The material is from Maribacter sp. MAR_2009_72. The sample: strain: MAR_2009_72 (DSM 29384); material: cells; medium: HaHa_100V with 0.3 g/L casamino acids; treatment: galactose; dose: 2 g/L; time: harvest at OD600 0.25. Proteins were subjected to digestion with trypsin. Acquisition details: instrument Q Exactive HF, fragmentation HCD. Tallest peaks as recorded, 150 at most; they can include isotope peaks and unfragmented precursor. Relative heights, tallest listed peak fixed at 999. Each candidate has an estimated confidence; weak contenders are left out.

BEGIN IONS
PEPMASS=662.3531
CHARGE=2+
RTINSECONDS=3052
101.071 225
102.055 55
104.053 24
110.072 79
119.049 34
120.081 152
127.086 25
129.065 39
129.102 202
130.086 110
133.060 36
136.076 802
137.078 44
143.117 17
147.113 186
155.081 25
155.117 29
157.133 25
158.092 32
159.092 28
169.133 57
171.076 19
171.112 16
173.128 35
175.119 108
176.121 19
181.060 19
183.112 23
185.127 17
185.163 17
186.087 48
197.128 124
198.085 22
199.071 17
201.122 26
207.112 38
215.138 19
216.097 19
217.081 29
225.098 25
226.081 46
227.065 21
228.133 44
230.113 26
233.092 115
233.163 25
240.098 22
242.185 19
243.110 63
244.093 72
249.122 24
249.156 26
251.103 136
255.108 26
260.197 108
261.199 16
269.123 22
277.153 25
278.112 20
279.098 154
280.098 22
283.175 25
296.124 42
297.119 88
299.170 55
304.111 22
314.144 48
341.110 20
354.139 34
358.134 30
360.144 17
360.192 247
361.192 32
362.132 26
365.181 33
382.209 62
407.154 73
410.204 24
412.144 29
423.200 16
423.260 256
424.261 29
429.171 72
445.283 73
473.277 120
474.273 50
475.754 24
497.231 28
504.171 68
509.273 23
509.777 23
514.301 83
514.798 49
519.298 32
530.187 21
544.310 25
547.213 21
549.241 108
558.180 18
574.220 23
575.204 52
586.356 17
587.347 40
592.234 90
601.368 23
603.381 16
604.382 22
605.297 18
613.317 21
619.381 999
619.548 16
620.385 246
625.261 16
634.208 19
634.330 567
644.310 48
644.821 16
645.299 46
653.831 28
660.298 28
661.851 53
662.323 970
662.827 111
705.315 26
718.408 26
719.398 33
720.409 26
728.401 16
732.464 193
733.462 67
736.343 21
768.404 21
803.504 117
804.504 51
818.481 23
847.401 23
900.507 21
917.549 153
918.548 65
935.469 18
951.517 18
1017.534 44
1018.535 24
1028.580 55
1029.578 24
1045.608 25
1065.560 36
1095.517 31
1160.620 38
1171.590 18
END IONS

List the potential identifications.
YDQNAIPVYLK
Chance of being right: 0.99

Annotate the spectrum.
{"101.07": "immonium Q", "129.10": "y1-H2O", "130.09": "y1-NH3", "136.08": "immonium Y", "137.08": "immonium Y iso1", "147.11": "y1", "157.13": "AI-CO internal", "158.09": "NA-CO internal", "169.13": "PV-CO internal", "185.13": "AI internal", "186.09": "NA internal", "197.13": "PV internal", "216.10": "DQ-CO internal", "242.19": "y2-H2O", "243.11": "QN internal", "244.09": "DQ internal", "251.10": "a2", "260.20": "y2", "261.20": "y2 iso1", "277.15": "YL internal", "279.10": "b2", "280.10": "b2 iso1", "299.17": "NAI internal", "314.14": "QNA internal", "358.13": "DQN internal", "360.19": "PVY internal", "361.19": "PVY internal iso1", "407.15": "b3", "423.26": "y3", "424.26": "y3 iso1", "429.17": "DQNA internal", "473.28": "IPVY internal", "504.17": "b4-NH3", "574.22": "b5-H2O", "575.20": "b5-NH3", "592.23": "b5", "619.38": "y5", "620.39": "y5 iso1", "653.83": "prec-NH3 2+", "705.32": "b6", "732.46": "y6", "733.46": "y6 iso1", "803.50": "y7", "804.50": "y7 iso1", "900.51": "y8-NH3", "917.55": "y8", "918.55": "y8 iso1", "1028.58": "y9-NH3", "1029.58": "y9-NH3 iso1", "1045.61": "y9", "1160.62": "y10"}

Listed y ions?
y1, y2, y3, y5, y6, y7, y8, y9 and y10.

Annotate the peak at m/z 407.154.
mz=407.154; ion=b3; description=the first 3 residues (YDQ), charge 1+